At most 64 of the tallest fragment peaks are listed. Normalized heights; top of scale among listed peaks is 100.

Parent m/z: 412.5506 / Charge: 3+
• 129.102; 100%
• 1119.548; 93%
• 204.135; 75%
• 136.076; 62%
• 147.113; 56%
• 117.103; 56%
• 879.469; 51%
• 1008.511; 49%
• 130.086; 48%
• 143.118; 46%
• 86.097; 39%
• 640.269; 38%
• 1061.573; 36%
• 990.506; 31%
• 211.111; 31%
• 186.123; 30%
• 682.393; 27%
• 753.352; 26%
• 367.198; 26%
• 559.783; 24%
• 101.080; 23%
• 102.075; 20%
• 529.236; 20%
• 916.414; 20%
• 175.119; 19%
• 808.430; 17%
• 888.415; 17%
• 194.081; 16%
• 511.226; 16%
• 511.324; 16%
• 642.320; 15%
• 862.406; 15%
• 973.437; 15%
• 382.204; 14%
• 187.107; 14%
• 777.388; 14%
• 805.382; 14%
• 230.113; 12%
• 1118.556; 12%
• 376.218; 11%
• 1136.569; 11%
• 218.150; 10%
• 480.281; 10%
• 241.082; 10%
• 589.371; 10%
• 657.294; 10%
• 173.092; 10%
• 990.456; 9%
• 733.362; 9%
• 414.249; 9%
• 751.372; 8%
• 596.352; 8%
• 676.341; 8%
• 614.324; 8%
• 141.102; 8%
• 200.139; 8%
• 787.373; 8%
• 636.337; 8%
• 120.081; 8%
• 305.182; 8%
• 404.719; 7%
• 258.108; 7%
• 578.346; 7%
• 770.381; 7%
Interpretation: VQEAGRDLYGK (almost certain)
PTMs: none
Calculated monoisotopic mass: 1234.6306 Da
Error: -0.5 ppm
Measured neutral mass: 1234.630 Da
Labelled peaks: 86.097 immonium L/I, 129.102 y1-H2O, 130.086 y1-NH3, 136.076 immonium Y, 147.113 y1, 186.123 y2-H2O, 187.107 y2-NH3, 200.139 a2, 204.135 y2, 230.113 internal-QE-CO, 258.108 internal-QE, 367.198 y3, 404.719 y7++, 480.281 y4, 559.783 y10-H2O++, 808.430 y7, 879.469 y8, 990.506 y9-H2O, 1008.511 y9, 1118.556 y10-H2O, 1119.548 y10-NH3, 1136.569 y10
Likely also present: AVARPTPYASAK (3+), giving 218.150 y2, 305.182 y3, 376.218 y4, 596.352 b6, 636.337 y6, 1061.573 y10

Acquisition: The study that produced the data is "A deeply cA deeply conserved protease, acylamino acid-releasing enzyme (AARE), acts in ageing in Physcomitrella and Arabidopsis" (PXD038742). The study examines the role of acylamino acid-releasing enzymes (AARE), proteases acting on oxidized proteins, in plant ageing in the moss Physcomitrella and in Arabidopsis. Proteomics here covers immunoprecipitations of Citrine-tagged PpAARE isoforms from Physcomitrella protonema to identify the tagged protein and its interaction partners, including other AARE isoforms. The sample: organism: Physcomitrella patens. Digestion enzyme: trypsin. Spectra from Q Exactive.